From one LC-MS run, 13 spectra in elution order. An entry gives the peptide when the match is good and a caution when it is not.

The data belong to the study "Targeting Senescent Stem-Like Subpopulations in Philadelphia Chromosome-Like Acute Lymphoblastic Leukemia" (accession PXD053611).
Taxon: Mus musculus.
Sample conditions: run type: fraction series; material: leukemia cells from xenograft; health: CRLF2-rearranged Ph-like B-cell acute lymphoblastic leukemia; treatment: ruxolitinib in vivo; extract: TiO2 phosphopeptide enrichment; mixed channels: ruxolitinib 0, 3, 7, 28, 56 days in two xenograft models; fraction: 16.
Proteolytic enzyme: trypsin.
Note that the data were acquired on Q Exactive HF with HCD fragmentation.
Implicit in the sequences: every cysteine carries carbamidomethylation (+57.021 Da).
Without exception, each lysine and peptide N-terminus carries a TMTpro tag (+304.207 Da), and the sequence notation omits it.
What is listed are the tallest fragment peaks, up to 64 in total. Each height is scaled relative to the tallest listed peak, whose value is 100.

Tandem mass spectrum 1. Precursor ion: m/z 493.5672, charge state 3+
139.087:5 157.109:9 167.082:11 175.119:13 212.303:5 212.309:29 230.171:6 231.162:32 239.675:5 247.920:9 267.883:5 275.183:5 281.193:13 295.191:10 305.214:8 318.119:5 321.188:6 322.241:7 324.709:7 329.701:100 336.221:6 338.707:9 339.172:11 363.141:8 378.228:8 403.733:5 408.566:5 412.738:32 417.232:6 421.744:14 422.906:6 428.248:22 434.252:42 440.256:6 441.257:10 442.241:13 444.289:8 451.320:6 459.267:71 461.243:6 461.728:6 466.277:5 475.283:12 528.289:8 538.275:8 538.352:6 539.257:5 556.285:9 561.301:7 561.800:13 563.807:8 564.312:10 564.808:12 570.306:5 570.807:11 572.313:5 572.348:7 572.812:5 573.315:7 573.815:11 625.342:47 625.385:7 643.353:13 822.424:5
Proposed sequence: not identified

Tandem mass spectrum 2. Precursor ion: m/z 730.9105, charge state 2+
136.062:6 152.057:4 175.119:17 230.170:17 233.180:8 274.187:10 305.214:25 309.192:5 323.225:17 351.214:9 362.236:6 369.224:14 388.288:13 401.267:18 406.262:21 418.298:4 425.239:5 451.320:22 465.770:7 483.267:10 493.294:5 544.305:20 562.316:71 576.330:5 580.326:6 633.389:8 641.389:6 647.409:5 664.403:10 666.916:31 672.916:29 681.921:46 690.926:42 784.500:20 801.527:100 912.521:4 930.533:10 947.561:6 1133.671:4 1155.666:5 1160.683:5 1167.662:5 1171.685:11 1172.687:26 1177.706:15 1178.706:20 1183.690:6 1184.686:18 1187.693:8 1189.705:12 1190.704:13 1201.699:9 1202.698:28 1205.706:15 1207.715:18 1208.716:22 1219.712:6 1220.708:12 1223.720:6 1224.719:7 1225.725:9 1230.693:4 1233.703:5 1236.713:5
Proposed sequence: TSS[Phospho]PPRK, 35%; anything else, 65%
Peak assignments: 451.320 [y1], 801.527 [y4], 401.267 [y4²⁺], 406.262 [b1], 493.294 [b2], 784.500 [y4-NH3], 562.316 [b3-H3PO4], 912.521 [b6-H3PO4], 681.921 [precursor-H3PO4²⁺], 351.214 [int. PPR], 305.214 [cleaved tag]

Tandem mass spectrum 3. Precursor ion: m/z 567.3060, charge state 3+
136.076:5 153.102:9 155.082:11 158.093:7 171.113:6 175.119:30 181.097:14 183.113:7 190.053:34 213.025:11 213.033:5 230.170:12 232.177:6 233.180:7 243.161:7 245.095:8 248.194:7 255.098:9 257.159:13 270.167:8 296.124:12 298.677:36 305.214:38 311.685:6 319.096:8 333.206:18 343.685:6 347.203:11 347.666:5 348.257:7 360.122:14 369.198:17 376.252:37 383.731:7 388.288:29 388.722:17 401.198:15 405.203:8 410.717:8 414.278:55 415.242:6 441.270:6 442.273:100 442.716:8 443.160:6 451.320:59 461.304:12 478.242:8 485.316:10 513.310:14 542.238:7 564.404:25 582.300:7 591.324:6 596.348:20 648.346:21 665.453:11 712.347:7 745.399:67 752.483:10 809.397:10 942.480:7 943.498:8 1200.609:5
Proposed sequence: HPM[Oxidation]DM[Oxidation]STIK, 95%
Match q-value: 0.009
Residues whose order the peaks leave open: none
Peak assignments: 451.320 [y1], 564.404 [y2], 665.453 [y3], 752.483 [y4], 442.273 [b1], 270.167 [b2²⁺], 343.685 [b3²⁺], 401.198 [b4²⁺], 414.278 [a1], 360.122 [int. PM[Oxidation]D], 305.214 [cleaved tag]

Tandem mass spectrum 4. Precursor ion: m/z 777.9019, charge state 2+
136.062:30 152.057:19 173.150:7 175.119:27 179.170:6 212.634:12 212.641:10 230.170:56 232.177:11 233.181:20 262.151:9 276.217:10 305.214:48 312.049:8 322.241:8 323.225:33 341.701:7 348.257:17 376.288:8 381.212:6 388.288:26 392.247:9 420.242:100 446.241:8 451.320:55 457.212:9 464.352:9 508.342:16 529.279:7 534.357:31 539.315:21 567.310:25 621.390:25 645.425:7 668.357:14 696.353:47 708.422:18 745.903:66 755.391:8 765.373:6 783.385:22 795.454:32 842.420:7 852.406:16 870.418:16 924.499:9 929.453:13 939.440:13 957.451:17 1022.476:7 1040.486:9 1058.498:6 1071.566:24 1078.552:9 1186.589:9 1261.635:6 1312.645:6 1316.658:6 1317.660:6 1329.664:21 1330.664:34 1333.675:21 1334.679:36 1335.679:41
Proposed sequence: DFESSSM[Oxidation]K, 99%
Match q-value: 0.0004
Residues whose order the peaks leave open: none
Peak assignments: 451.320 [y1], 420.242 [b1], 567.310 [b2], 696.353 [b3], 783.385 [b4], 870.418 [b5], 957.451 [b6], 534.357 [y2-CH4SO], 621.390 [y3-CH4SO], 708.422 [y4-CH4SO], 755.391 [y4-NH3], 795.454 [y5-CH4SO], 842.420 [y5-NH3], 924.499 [y6-CH4SO], 1071.566 [y7-CH4SO], 765.373 [b4-H2O], 852.406 [b5-H2O], 939.440 [b6-H2O], 1040.486 [b7-CH4SO], 392.247 [a1], 539.315 [a2], 668.357 [a3], 929.453 [a6], 745.903 [precursor-CH4SO²⁺], 305.214 [cleaved tag]

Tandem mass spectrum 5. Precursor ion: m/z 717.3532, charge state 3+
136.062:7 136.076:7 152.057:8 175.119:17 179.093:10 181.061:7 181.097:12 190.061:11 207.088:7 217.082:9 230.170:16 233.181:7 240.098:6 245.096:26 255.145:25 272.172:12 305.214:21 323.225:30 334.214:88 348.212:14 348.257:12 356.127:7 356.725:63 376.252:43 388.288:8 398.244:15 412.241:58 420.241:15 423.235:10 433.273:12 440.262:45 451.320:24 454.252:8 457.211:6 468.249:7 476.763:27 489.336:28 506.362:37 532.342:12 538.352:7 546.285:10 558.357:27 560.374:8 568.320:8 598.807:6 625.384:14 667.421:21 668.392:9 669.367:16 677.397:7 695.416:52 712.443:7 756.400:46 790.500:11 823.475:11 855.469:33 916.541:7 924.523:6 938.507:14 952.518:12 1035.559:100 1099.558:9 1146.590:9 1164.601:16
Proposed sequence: none found

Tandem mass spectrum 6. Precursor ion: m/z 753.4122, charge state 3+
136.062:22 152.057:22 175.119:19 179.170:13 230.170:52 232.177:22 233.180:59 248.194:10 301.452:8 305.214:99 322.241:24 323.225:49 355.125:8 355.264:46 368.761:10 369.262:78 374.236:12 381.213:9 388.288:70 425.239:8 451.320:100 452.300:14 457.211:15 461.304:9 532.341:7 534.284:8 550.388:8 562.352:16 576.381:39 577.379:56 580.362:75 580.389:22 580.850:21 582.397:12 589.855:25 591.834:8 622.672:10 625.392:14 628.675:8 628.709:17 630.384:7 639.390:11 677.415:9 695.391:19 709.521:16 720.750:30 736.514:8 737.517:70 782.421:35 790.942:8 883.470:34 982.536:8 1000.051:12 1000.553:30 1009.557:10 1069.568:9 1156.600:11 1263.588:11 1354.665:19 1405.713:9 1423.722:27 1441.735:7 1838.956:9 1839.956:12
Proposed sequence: KPS[Phospho]TSSVTSDEK, 70%; KPST[Phospho]SSVTSDEK, 20%
Peak assignments, taking the likeliest candidate: 451.320 [y1], 580.362 [y2], 695.391 [y3], 782.421 [y4], 883.470 [y5], 982.536 [y6], 1069.568 [y7], 1156.600 [y8], 737.517 [b1], 369.262 [b1²⁺], 562.352 [y2-H2O], 1423.722 [y11-H3PO4], 452.300 [b3-H3PO4²⁺], 589.855 [b6-H3PO4²⁺], 639.390 [b7-H3PO4²⁺], 790.942 [b10-H3PO4²⁺], 709.521 [a1], 720.750 [precursor-H3PO4³⁺], 305.214 [cleaved tag]

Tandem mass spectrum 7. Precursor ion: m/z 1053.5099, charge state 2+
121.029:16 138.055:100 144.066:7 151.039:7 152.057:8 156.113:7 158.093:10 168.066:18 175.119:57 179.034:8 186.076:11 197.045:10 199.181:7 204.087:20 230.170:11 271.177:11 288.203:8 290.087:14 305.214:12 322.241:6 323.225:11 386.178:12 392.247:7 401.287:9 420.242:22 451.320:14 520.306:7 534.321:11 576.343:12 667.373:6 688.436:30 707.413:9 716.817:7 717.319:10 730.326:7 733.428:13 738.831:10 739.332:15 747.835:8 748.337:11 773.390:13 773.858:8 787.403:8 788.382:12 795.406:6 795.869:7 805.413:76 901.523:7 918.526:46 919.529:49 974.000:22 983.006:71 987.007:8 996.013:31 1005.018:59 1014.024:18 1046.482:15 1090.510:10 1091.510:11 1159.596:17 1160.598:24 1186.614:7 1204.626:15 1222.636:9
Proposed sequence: DRGGDTS[Phospho]DTESSIIIR, 70%; DRGGDT[Phospho]SDTESSIIIR, 25%
Peak assignments, taking the likeliest candidate: 175.119 [y1], 288.203 [y2], 401.287 [y3], 688.436 [y6], 918.526 [y8], 420.242 [b1], 576.343 [b2], 805.413 [b5], 158.093 [y1-NH3], 271.177 [y2-NH3], 787.403 [b5-H2O], 788.382 [b5-NH3], 1090.510 [b8-H3PO4], 747.835 [b12-H3PO4²⁺], 392.247 [a1], 386.178 [int. RGGD], 305.214 [cleaved tag], 748.337 [b12-H3PO4²⁺+i], 919.529 [y8+i], 1091.510 [b8-H3PO4+i]

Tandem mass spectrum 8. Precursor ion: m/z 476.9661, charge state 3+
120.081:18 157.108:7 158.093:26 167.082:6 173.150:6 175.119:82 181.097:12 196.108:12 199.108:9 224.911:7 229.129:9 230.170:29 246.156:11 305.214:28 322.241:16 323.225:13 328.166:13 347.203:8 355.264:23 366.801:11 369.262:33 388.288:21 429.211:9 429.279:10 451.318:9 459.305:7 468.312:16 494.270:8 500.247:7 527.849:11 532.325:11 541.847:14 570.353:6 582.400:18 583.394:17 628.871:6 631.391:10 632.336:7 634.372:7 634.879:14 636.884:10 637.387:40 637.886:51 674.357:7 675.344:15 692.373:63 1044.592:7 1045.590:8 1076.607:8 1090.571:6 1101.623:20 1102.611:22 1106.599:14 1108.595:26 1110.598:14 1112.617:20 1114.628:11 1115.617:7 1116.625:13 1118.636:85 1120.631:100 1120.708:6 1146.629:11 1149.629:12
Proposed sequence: KPTFTAR, 80%; anything else, 20%
Peak assignments: 175.119 [y1], 246.156 [y2], 347.203 [y3], 494.270 [y4], 692.373 [y6], 369.262 [b1²⁺], 468.312 [b3²⁺], 541.847 [b4²⁺], 157.108 [y1-H2O], 158.093 [y1-NH3], 229.129 [y2-NH3], 674.357 [y6-H2O], 675.344 [y6-NH3], 459.305 [b3-H2O²⁺], 120.081 [immonium F], 305.214 [cleaved tag]

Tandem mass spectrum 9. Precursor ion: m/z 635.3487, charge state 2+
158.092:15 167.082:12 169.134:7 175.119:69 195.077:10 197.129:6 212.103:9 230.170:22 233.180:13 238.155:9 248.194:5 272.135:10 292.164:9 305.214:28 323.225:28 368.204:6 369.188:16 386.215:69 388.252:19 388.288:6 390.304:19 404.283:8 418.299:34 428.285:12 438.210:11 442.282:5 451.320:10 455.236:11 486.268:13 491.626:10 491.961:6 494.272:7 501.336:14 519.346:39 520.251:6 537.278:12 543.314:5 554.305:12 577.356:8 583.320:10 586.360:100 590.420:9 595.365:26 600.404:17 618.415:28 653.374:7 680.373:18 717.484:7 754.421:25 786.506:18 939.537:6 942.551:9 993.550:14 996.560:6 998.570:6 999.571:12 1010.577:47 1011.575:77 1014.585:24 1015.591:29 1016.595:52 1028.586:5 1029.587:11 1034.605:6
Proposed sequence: LTVVS[Phospho]PNR, 90%
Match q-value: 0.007
Residues whose order the peaks leave open: P6-N7
Peak assignments: 175.119 [y1], 386.215 [y3], 418.299 [b1], 519.346 [b2], 618.415 [b3], 717.484 [b4], 158.092 [y1-NH3], 272.135 [y2-NH3], 368.204 [y3-H2O], 369.188 [y3-NH3], 455.236 [y4-H3PO4], 554.305 [y5-H3PO4], 653.374 [y6-H3PO4], 754.421 [y7-H3PO4], 501.336 [b2-H2O], 600.404 [b3-H2O], 786.506 [b5-H3PO4], 390.304 [a1], 590.420 [a3], 586.360 [precursor-H3PO4²⁺], 212.103 [int. PN], 305.214 [cleaved tag]

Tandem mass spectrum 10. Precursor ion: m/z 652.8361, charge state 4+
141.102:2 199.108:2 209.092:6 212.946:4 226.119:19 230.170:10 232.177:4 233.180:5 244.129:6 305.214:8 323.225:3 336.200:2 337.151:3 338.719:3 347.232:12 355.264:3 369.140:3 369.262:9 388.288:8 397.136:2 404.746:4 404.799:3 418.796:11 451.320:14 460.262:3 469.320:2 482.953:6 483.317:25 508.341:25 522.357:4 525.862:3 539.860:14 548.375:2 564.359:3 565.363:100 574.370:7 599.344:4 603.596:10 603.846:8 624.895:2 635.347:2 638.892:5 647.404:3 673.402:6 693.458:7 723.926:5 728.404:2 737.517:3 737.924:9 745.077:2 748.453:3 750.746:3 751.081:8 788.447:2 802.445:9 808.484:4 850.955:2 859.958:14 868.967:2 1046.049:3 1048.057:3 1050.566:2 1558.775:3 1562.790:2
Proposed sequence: unidentified

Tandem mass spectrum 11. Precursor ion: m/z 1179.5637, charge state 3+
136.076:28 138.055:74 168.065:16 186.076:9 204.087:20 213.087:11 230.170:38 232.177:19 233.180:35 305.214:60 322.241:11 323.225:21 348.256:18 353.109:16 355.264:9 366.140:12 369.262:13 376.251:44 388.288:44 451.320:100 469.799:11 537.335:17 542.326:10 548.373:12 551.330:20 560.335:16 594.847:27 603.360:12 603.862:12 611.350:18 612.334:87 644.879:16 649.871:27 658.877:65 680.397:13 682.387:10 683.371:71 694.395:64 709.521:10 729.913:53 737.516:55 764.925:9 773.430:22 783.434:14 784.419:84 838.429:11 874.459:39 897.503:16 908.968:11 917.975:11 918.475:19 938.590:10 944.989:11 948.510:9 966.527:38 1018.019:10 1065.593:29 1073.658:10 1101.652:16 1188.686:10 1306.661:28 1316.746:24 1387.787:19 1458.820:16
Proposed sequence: unassigned

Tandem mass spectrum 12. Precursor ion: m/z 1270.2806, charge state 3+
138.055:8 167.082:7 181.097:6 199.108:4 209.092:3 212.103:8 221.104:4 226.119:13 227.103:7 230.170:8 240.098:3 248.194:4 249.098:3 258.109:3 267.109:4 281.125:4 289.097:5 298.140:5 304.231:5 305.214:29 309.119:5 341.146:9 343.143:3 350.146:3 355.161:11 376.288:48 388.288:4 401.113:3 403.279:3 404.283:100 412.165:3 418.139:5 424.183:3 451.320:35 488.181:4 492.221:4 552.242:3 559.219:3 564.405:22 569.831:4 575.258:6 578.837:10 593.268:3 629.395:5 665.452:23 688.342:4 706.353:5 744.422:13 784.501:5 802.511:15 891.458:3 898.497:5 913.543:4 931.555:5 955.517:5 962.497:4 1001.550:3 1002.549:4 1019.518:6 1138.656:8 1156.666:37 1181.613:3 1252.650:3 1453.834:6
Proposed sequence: VPQDM[Oxidation]AGPEALS[Phospho]PNMCQEPTVPQEHTLK, 90%
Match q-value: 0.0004
Residues whose order the peaks leave open: P2-Q3, P8-E18, P19-V21, P22-Q23
Peak assignments: 451.320 [y1], 564.405 [y2], 665.452 [y3], 802.511 [y4], 931.555 [y5], 1156.666 [y7], 578.837 [y7²⁺], 1453.834 [y10], 404.283 [b1], 629.395 [b3], 744.422 [b4], 891.458 [b5], 962.497 [b6], 1019.518 [b7], 784.501 [y4-H2O], 913.543 [y5-H2O], 1138.656 [y7-H2O], 569.831 [y7-H2O²⁺], 898.497 [b6-CH4SO], 955.517 [b7-CH4SO], 1181.613 [b9-CH4SO], 1252.650 [b10-CH4SO], 376.288 [a1], 181.097 [int. PT-H2O], 199.108 [int. PT], 209.092 [int. PE-H2O], 212.103 [int. PN], 226.119 [int. PQ], 227.103 [int. PE], 240.098 [int. QE-H2O], 249.098 [int. EH-H2O], 258.109 [int. QE], 267.109 [int. EH], 289.097 [int. CQ], 298.140 [int. PEA], 341.146 [int. PQD], 343.143 [int. PNM], 355.161 [int. QEP], 418.139 [int. CQE], 488.181 [int. PQDM[Oxidation]], 492.221 [int. PQEH], 559.219 [int. PQDM[Oxidation]A], 593.268 [int. PQEHT], 706.353 [int. PQEHTL], 305.214 [cleaved tag]

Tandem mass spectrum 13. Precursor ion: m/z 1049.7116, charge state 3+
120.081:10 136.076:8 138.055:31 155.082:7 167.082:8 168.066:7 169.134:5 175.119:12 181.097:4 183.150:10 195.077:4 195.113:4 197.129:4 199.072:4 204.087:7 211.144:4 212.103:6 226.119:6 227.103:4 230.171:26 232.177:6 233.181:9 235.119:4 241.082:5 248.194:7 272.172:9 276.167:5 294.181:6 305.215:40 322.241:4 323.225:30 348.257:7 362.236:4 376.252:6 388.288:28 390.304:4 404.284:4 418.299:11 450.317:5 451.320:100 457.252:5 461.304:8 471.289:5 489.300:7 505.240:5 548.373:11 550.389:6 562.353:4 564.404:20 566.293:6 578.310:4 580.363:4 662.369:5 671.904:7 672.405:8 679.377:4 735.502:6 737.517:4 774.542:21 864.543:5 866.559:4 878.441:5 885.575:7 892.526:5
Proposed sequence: not identified